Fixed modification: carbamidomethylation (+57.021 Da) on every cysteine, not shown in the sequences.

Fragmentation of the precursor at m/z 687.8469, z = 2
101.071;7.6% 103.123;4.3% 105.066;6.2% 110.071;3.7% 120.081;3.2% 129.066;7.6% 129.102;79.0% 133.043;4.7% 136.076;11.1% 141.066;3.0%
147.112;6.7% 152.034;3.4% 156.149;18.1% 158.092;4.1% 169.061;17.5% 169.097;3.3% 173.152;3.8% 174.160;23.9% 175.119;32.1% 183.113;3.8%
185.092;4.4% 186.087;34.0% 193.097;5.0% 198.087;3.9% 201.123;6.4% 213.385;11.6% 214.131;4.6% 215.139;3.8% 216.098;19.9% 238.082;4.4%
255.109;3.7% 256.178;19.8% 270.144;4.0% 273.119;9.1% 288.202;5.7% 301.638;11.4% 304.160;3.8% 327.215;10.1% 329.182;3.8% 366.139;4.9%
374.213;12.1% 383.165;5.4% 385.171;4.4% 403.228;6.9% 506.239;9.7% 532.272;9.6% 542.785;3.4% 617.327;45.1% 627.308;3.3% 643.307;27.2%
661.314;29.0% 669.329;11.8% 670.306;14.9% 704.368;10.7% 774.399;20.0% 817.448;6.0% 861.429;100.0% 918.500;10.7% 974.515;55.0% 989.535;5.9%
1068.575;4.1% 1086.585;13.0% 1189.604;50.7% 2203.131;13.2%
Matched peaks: y1 +R 175.12, y2 +E 304.16, y3 +V 403.23, y4 +E 532.27, y5 +E 661.31, y6 +I 774.40, y7 +S 861.43, y8 +L 974.52, y10 +SQ 1189.60, b2 +GQ 186.09, b3 +S 273.12, y5-H2O 643.31, y9-H2O^2 542.79, b2-NH3 169.06, b3-H2O 255.11, b4-H2O 383.17, a2 158.09, LS-H2O internal 183.11, QS-H2O internal 198.09, LS internal 201.12, QS internal 216.10, SQL internal 329.18, imm Q 101.07
Match: GQSQLSIEEVER
How sure: confident
Elemental formula: C56H95N17O23
Precursor mass error: +0.4 ppm
Matched intensity: 51%
Bonds covered: 10 of 11
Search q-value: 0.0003

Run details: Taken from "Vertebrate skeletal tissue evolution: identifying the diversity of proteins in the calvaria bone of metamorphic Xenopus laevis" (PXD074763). The biological material was derived from Xenopus laevis. Sample details: material: calvaria bone (frontoparietal); time: stage NF60 (metamorphic tadpole). Cleavage enzyme: trypsin. These spectra were measured on Q Exactive HF-X. Charge deconvolution was applied to those fragments whose charge was readable.